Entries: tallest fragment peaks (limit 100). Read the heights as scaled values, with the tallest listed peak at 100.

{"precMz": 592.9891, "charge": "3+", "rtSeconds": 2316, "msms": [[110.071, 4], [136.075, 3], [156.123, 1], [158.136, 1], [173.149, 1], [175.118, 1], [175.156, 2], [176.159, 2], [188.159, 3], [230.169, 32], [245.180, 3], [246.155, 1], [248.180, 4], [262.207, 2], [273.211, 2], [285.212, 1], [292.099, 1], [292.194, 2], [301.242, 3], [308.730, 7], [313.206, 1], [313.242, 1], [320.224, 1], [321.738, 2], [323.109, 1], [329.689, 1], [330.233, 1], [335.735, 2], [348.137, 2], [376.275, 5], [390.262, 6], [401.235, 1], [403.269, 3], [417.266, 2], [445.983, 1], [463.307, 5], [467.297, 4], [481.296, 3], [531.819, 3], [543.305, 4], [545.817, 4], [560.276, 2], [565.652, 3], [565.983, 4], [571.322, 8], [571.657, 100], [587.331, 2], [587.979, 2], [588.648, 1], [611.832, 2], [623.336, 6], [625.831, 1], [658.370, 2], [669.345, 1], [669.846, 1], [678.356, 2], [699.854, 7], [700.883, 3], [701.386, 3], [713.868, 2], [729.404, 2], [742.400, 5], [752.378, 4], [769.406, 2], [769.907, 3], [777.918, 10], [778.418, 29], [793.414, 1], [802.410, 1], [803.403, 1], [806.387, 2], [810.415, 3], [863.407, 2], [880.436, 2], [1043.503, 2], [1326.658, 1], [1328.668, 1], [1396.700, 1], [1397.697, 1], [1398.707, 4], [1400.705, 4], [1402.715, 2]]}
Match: [TMT6plex]-M[Oxidation]K[TMT6plex]YQEC[Carbamidomethyl]SK[TMT6plex] (prob. 0.90)
Theoretical neutral mass: 1775.9519 Da
Bonds covered: 7 of 7
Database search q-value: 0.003
From protein: Serine/threonine-protein phosphatase 5 (Ppp5c, Q60676)
Residues: 134-141
Peak assignments:
p-CH4SO^3: 571.66
intact tag: 230.17
y(3): 623.34
y(1): 376.28
y(2): 463.31
y(4): 752.38
y(7)^2 M+1: 701.39
y(7)^2: 700.88
Y immonium: 136.08
y(6): 1043.50
y(5): 880.44
y(5)-NH3: 863.41

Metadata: The sample was sourced from Mus musculus. Conditions of this sample: material: CD4+ T cell blasts; extract: streptavidin affinity purification; mixed: p110δ-AviTag vs control pull-down, unstimulated vs TCR-stimulated. Proteolysis was carried out with trypsin. The mass spectrometer used was Q Exactive Plus, with HCD as the fragmentation method.